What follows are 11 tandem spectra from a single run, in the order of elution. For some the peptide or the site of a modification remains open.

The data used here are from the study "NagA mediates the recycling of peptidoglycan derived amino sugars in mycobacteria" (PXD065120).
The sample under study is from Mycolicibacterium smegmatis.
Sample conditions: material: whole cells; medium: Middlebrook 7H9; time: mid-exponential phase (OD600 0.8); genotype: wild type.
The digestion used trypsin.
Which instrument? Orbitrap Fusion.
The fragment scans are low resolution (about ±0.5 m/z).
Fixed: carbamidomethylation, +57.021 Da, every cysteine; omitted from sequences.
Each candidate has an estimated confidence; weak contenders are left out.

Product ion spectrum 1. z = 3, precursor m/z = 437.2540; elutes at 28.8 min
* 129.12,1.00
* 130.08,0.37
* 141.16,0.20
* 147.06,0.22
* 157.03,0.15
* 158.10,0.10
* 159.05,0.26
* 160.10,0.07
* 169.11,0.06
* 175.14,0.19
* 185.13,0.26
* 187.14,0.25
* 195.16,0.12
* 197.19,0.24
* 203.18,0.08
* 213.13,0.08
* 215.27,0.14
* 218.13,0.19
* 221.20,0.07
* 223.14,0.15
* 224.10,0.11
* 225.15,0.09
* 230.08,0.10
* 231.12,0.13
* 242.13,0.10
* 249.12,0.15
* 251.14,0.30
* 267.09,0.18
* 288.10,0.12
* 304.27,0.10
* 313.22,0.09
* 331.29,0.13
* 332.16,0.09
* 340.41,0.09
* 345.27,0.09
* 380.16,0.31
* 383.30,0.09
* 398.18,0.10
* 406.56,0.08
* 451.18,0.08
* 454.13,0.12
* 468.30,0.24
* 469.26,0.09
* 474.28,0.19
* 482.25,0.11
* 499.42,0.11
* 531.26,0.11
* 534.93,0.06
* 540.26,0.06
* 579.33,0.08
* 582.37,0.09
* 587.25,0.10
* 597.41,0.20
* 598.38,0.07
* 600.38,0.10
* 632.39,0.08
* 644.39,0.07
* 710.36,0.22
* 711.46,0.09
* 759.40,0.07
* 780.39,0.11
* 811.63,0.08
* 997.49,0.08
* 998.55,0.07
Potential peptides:
- KLAGETLEHLAK (0.99)
Theoretical neutral mass: 1308.7402 Da
Peak identities: y1-H2O 129.12 | y1 147.06 | y2 218.13 | b2 242.13 | b3 313.22 | y3 331.29 | y7^2 406.56 | y4-NH3 451.18 | y4 468.30 | y4 iso1 469.26 | y9^2 or b5 499.42 | y10^2 534.93 | y5-H2O 579.33 | y5 597.41 | y5 iso1 598.38 | b6 600.38 | y6 710.36 | y6 iso1 711.46 | y7 811.63 | y9 997.49

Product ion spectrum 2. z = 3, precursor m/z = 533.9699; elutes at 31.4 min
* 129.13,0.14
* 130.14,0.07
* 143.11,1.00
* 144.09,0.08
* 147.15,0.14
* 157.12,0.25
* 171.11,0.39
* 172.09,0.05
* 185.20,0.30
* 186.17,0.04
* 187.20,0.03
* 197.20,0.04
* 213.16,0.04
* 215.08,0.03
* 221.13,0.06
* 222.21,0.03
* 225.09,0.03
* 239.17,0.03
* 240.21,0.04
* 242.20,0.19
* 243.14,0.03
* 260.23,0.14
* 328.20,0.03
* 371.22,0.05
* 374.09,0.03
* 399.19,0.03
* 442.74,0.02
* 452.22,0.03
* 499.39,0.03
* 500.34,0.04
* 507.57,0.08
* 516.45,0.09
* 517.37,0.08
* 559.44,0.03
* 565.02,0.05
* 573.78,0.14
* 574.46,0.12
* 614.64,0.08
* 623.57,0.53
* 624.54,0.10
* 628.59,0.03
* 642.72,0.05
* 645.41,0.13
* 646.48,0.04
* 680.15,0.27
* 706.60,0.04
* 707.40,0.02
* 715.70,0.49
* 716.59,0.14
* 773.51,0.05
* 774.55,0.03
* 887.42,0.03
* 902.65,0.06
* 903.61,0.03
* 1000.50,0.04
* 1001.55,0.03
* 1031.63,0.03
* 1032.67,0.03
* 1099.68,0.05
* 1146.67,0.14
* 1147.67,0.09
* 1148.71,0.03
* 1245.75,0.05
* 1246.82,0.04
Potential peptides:
- GLALVDEEKKQELK (0.99)
Theoretical neutral mass: 1598.8879 Da
Peak identities: y1-H2O 129.13 | a2 143.11 | y1 147.15 | b2 171.11 | b3 242.20 | y2 260.23 | y3-H2O 371.22 | y4-H2O 499.39 | y4-NH3 500.34 | y8^2 516.45 | y4 517.37 | y9^2 573.78 | y10-H2O^2 614.64 | y10^2 623.57 | y5 645.41 | y5 iso1 646.48 | y11^2 680.15 | y12^2 715.70 | y6 773.51 | y6 iso1 774.55 | y7 902.65 | y7 iso1 903.61 | y8 1031.63 | y9 1146.67 | y9 iso1 1147.67 | y10 1245.75 | y10 iso1 1246.82

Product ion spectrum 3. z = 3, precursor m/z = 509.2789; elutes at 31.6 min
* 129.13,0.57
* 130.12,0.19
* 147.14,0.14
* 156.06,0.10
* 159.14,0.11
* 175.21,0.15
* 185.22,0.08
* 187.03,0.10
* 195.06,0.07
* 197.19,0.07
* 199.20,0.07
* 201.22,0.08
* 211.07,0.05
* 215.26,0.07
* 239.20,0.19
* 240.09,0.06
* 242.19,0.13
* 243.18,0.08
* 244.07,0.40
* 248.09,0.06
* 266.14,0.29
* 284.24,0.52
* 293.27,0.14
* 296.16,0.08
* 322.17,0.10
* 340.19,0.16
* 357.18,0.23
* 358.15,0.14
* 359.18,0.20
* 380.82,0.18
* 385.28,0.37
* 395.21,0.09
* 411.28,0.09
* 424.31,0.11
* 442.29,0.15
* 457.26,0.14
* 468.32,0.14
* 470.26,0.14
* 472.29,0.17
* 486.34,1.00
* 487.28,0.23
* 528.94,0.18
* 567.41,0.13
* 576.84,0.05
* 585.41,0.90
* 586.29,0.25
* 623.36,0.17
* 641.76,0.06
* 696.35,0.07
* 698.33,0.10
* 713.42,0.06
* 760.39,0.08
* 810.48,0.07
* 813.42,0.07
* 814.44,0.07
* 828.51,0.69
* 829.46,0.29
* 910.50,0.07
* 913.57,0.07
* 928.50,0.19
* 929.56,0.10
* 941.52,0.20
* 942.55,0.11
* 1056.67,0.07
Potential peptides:
- GGELLKDDIVTTHK (0.99)
Theoretical neutral mass: 1524.8148 Da
Peak identities: y1-H2O 129.13 | y1 147.14 | b3 244.07 | y2 284.24 | y5^2 293.27 | b4 357.18 | y3 385.28 | a5 442.29 | y4-H2O 468.32 | b5 470.26 | y4 486.34 | y4 iso1 487.28 | y9^2 528.94 | y5-H2O 567.41 | y5 585.41 | y5 iso1 586.29 | y11^2 641.76 | b7-NH3 696.35 | y6 698.33 | b7 713.42 | b8-H2O 810.48 | y7 813.42 | b8 828.51 | b8 iso1 829.46 | y8-H2O 910.50 | y8 928.50 | y8 iso1 929.56 | b9 941.52 | b9 iso1 942.55 | y9 1056.67

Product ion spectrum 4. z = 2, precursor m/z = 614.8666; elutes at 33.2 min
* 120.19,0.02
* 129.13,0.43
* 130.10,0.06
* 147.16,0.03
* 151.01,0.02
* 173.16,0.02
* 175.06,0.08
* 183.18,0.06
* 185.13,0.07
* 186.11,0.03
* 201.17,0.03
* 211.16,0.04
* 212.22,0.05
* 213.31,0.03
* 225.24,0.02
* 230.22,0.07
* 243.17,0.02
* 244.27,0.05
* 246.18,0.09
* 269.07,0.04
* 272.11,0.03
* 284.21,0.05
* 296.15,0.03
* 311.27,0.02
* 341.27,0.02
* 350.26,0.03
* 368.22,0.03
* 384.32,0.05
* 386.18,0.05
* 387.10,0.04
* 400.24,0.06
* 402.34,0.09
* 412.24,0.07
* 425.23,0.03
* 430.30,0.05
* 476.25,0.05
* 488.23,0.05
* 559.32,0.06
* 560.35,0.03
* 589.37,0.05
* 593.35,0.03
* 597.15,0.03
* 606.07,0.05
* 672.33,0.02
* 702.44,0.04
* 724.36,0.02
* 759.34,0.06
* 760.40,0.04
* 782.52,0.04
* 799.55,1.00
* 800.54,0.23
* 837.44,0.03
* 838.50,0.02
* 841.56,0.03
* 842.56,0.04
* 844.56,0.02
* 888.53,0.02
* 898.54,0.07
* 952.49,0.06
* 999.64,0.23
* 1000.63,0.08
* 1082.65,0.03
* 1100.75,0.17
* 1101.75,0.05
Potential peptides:
- KTTVPLITEAR (0.99)
Theoretical neutral mass: 1227.7187 Da
Peak identities: y1 175.06 | b2-H2O 212.22 | b2 230.22 | y2 246.18 | y7^2 400.24 | a4 402.34 | b4-H2O 412.24 | b4 430.30 | y4 476.25 | y5 589.37 | y6 702.44 | y7-NH3 782.52 | y7 799.55 | y7 iso1 800.54 | y8 898.54 | y9 999.64 | y9 iso1 1000.63 | y10-H2O 1082.65 | y10 1100.75 | y10 iso1 1101.75

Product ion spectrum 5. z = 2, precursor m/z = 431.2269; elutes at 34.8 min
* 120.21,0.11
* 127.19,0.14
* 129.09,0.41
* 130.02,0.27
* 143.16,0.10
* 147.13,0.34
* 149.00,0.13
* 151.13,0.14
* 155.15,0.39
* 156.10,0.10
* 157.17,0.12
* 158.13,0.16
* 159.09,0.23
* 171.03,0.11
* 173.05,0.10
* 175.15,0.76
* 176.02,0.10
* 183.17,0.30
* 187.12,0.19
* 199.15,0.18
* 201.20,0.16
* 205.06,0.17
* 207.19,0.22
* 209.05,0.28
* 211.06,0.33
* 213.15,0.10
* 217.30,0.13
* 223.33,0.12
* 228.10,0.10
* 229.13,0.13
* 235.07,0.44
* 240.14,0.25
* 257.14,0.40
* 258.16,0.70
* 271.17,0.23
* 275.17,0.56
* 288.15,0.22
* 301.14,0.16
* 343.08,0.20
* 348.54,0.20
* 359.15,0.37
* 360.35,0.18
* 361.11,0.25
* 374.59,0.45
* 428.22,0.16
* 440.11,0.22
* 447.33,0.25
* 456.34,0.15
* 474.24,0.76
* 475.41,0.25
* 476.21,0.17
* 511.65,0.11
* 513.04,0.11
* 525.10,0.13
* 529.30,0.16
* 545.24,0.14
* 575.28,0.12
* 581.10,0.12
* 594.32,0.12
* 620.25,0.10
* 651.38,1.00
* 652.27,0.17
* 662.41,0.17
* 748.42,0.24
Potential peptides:
- LPGFGDQK (0.99)
Theoretical neutral mass: 860.4392 Da
Peak identities: imm(F) 120.21 | y1-H2O 129.09 | y1 147.13 | a2 183.17 | b2 211.06 | a3 240.14 | y2-H2O 257.14 | y2-NH3 258.16 | y2 275.17 | y7^2 374.59 | y4 447.33 | y5 594.32 | y6 651.38 | y6 iso1 652.27 | y7 748.42

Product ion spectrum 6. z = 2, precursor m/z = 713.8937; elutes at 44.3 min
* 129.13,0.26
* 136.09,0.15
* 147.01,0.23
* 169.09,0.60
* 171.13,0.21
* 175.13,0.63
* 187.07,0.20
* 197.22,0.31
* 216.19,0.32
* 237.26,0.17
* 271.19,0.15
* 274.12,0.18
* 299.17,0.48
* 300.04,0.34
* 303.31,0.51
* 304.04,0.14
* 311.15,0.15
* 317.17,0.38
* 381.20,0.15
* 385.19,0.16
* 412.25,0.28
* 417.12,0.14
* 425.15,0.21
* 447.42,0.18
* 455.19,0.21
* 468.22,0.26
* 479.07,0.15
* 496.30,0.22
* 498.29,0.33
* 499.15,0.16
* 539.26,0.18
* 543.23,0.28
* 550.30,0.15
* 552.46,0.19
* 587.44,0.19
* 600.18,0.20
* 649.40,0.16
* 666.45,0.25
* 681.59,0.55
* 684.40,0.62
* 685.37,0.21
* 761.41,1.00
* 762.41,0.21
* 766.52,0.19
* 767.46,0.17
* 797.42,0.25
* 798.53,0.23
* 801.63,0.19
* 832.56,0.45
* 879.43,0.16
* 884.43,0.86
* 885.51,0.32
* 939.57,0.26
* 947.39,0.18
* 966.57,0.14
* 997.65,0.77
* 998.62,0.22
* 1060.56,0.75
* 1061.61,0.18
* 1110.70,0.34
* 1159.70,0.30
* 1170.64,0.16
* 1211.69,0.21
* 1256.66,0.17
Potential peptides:
- VAPVNNAPIYNVR (0.99)
Theoretical neutral mass: 1425.7728 Da
Peak identities: imm(Y) 136.09 | b2 171.13 | y1 175.13 | y2 274.12 | y6^2 381.20 | b7-NH3 649.40 | b7 666.45 | y6 761.41 | y6 iso1 762.41 | y7 832.56 | y9 1060.56 | y9 iso1 1061.61 | y10 1159.70 | y11 1256.66

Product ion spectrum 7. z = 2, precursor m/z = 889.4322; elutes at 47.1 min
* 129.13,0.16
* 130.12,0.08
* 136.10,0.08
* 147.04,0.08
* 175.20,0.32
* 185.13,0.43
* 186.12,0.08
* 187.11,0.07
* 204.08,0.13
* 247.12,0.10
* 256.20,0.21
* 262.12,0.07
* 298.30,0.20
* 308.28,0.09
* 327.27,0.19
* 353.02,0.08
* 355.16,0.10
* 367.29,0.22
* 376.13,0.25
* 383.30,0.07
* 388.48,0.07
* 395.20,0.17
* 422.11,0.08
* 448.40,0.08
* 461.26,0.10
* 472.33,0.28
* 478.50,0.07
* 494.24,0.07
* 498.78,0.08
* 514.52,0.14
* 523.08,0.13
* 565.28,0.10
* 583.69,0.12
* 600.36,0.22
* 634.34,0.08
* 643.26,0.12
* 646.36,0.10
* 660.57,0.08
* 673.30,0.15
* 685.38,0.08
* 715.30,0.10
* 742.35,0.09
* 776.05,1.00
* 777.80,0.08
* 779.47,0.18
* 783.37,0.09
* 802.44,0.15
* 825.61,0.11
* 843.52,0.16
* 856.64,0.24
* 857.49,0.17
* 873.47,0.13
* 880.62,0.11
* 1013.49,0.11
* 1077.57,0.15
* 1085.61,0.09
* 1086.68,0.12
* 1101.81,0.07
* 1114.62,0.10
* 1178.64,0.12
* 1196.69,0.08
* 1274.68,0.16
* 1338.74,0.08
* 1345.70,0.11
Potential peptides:
- IALAACTGM[+15.9949]ASDQPLSR (0.99)
Theoretical neutral mass: 1776.8499 Da
Peak identities: y1 175.20 | b2 185.13 | y2 262.12 | b3 298.30 | y4 472.33 | b6 or y5 600.36 | y6 715.30 | y7 802.44 | y8 873.47 | precursor-H2O^2 880.62 | y10 1077.57 | y11 or b12 1178.64 | y12 1338.74

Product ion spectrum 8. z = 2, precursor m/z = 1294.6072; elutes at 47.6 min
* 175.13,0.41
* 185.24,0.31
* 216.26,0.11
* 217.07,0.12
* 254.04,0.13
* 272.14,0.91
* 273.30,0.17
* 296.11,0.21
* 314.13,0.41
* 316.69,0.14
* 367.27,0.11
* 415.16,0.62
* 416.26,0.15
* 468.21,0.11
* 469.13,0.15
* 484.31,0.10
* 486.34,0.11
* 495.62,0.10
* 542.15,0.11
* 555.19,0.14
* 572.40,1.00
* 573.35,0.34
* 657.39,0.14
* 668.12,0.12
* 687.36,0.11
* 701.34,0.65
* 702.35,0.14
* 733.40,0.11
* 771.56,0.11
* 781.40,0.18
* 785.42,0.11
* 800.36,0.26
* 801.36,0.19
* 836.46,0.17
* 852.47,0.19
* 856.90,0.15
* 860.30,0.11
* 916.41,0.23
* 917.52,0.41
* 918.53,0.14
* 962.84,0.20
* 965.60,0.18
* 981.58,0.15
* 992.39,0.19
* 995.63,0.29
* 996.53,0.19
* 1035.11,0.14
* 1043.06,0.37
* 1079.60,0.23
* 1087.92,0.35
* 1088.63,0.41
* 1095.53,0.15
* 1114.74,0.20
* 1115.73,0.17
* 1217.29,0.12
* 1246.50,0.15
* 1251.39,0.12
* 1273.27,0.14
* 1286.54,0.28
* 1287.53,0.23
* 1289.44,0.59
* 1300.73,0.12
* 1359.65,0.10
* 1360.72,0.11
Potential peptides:
- APDTESTAGGSQVQESTAAEANTPLR (0.60)
- SAVVSGSSRMSCVARSGGAGGGACGFR (0.10)
Different peptides fit this precursor.
Peak identities (top candidate): y1 175.13 | y3-H2O or b4-H2O 367.27 | y4-H2O 468.21 | y4-NH3 469.13 | y4 486.34 | y7 800.36

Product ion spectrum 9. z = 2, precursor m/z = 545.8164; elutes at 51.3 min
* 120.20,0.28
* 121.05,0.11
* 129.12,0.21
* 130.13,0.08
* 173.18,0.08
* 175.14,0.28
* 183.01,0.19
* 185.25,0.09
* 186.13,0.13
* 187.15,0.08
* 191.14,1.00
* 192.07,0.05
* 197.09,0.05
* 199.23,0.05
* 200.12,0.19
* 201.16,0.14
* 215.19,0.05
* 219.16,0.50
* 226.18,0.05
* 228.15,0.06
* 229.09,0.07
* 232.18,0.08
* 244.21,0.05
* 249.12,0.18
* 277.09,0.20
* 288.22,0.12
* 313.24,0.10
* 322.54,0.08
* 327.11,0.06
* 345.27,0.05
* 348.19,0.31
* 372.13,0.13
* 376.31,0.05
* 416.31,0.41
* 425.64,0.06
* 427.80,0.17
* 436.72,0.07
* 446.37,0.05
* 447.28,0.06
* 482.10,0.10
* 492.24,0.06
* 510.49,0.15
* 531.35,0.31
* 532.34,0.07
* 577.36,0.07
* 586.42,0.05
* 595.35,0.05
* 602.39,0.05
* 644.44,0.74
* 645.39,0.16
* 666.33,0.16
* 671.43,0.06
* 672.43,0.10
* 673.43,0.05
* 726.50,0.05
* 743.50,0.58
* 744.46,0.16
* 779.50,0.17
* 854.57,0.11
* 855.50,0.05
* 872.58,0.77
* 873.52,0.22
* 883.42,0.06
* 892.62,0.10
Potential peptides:
- AFEVLDKLR (0.99)
Theoretical neutral mass: 1089.6182 Da
Peak identities: imm(F) 120.20 | y1 175.14 | a2 191.14 | b2 219.16 | y2 288.22 | b3 348.19 | y3 416.31 | b4 447.28 | y8^2 510.49 | y4 531.35 | y5 644.44 | y5 iso1 645.39 | y6-NH3 726.50 | y6 743.50 | y6 iso1 744.46 | y7-H2O 854.57 | y7 872.58 | y7 iso1 873.52

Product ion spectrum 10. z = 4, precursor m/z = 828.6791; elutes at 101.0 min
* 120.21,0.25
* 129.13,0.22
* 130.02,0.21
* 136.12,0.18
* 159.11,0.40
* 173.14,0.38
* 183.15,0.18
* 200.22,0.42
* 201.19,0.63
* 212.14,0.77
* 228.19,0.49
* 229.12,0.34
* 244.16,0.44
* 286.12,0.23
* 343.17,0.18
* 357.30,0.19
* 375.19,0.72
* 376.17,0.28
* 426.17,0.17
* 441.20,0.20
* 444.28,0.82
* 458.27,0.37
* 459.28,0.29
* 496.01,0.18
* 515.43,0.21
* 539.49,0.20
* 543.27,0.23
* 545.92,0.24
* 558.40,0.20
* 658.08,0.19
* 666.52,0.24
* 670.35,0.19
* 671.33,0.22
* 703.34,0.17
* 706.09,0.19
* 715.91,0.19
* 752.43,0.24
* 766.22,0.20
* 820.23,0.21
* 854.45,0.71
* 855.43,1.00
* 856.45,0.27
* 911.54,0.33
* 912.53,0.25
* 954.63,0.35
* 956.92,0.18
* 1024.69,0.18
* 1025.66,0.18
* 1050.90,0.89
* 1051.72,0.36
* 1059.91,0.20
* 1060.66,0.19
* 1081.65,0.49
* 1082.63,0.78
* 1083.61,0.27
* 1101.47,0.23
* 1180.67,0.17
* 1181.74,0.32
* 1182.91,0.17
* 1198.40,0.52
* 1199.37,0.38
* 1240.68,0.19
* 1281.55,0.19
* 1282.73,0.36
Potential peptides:
- AEWGVPNYPVVPGHEIAGVVTEVGSEVTKYK (0.90)
Theoretical neutral mass: 3310.6874 Da
Peak identities: y1-H2O 129.13 | imm(Y) 136.12 | imm(W) 159.11 | a2 173.14 | b2-H2O 183.15 | b2 201.19 | b4-H2O 426.17 | b4 444.28 | y4 539.49 | b5 543.27 | y12^2 670.35 | b14^2 752.43 | y7 854.45 | y8 911.54 | y8 iso1 912.53 | y20^2 1050.90 | y23^2 1198.40 | y11 1240.68

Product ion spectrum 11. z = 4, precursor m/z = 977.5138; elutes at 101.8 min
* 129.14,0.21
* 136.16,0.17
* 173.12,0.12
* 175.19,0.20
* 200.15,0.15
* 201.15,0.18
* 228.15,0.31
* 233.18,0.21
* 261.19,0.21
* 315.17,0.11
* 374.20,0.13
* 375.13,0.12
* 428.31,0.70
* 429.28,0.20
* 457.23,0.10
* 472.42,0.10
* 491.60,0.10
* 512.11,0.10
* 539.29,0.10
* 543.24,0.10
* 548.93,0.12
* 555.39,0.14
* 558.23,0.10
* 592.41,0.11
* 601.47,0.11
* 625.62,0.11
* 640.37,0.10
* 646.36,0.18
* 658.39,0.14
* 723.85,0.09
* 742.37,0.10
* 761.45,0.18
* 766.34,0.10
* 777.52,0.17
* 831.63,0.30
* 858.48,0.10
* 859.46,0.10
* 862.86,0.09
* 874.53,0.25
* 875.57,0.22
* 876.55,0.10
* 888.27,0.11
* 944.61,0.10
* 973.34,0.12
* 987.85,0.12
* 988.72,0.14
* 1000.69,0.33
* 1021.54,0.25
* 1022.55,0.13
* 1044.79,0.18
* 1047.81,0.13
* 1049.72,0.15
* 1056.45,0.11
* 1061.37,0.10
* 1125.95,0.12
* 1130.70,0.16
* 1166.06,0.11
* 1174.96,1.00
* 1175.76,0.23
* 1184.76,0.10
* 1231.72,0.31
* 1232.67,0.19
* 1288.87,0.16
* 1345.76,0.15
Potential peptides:
- AKIELSSSQSTSINLPYITVDADKNPLFLDEQLTR (0.99)
Theoretical neutral mass: 3906.0262 Da
Peak identities: imm(Y) 136.16 | y1 175.19 | b2 200.15 | b5 555.39 | y5 646.36 | b14^2 723.85 | y6 761.45 | y22^3 859.46 | y7 874.53 | b9 944.61 | precursor-H2O^4 973.34 | y8 1021.54 | y8 iso1 1022.55 | y18^2 1044.79 | y20^2 1174.96 | y10 1231.72 | y10 iso1 1232.67 | y11 1345.76